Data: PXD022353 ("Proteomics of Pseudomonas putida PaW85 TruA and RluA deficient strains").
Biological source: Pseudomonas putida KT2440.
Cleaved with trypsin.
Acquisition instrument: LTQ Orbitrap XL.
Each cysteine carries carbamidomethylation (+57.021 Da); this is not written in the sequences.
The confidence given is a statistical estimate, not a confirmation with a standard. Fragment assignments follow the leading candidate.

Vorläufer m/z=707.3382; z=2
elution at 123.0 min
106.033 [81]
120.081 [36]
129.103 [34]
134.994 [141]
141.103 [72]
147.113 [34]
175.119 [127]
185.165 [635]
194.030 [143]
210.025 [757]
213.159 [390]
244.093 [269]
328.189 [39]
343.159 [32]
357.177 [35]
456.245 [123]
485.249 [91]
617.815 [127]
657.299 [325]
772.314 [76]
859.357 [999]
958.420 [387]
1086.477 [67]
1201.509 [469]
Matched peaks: y1 175.119; y3 485.249; y5 657.299; y7 859.357; y8 958.420; y9 1086.477; y10 1201.509; b2 213.159; b3 328.189; b4 456.245; a2 185.165; DQ internal 244.093; DQV internal 343.159; LDQ internal 357.177; imm F 120.081
Candidate: VLDQVSDGDFYR (prob. 99%)
Chemical formula: C62H92N16O22
Bond coverage: 7 of 11
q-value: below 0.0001
Protein's organism: Pseudomonas putida
Order taken from the database: V1-L2, S6-D7, G8-D9, F10-Y11